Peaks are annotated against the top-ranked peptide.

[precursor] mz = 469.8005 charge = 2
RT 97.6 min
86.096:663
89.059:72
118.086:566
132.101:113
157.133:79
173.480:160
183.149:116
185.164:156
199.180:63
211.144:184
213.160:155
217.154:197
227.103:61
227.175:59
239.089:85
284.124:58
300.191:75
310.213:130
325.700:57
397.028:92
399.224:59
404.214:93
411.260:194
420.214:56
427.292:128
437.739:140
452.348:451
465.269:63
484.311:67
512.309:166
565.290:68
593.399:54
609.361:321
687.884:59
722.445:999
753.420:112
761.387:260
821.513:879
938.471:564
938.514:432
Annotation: 118.09 -> y1; 217.15 -> y2; 427.29 -> y4; 213.16 -> b2; 512.31 -> b5; 609.36 -> b6; 722.45 -> b7; 821.51 -> b8; 185.16 -> a2; 484.31 -> a5; 183.15 -> internal-PL-CO; 199.18 -> internal-LL-CO; 211.14 -> internal-PL; 227.10 -> internal-EP; 227.18 -> internal-LL; 284.12 -> internal-GEP; 310.21 -> internal-PLV; 86.10 -> Imm-L/I
Peptide call: VLLGEPLVV (0.95)
Mods: none | Chemical formula: C45H79N9O12 | Share of listed intensity explained: 60% | Bond coverage: 5 of 8 | Source protein: Protein DENND6A (DENND6A, Q8IWF6) | Residues: 289-297 | Residues the ladder does not order: V1-L2, L3-E5

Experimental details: Species: Homo sapiens. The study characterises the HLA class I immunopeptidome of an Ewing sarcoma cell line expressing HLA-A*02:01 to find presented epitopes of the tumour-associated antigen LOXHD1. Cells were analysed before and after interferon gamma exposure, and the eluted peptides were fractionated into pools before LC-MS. Experimental condition: run type: fraction series; strain: SK-N-MC expressing HLA-A*02:01; material: cells; health: Ewing sarcoma; treatment: untreated; extract: HLA class I peptides (bb7.2 immunoprecipitation); fraction: 2. No digest: the peptides were measured without adding a protease. The data come from Orbitrap Fusion.